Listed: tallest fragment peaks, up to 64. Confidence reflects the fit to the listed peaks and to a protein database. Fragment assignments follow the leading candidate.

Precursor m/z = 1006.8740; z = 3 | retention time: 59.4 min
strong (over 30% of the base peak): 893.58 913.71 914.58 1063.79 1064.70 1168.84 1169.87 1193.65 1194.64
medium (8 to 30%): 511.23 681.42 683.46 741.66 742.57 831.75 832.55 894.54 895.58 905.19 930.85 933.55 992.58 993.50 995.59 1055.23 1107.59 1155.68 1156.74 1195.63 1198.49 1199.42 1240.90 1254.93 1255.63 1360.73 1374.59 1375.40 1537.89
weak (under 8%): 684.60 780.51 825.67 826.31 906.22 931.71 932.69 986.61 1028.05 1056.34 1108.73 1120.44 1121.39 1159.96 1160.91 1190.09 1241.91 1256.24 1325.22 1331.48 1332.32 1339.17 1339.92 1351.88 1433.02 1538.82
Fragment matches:
511.23 → y5
681.42 → y7
1155.68 → y11
741.66 → y14^2
913.71 → y17^2
1028.05 → y19^2
1168.84 → y22^2
831.75 → y23^3
683.46 → b6
1193.65 → b11
1537.89 → b14
932.69 → b17^2
1198.49 → b22^2
1254.93 → b23^2
1374.59 → b26^2
893.58 → y9 or b8
1063.79 → y20^2 or b19^2
1156.74 → y11 isotope
1194.64 → b11 isotope
1538.82 → b14 isotope
Candidates, best first:
1. VLQGERPLANDNTELGRFDLVGIPAAPR - 99%
PTMs: none
Observed mass: 3017.600 Da

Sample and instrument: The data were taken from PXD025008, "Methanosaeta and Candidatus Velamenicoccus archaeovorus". The sample: run type: fraction series; organism: Methanosaeta and Candidatus Velamenicoccus archaeovorus (enrichment culture); material: cells; medium: methanogenic medium with limonene as carbon source; extract: 10 000 S pellet (10kS cells); fraction: gel slice 04. Proteins were subjected to digestion with trypsin. Instrument: LTQ Orbitrap Velos; fragmentation: CID. Fragment tolerance: 0.5 m/z.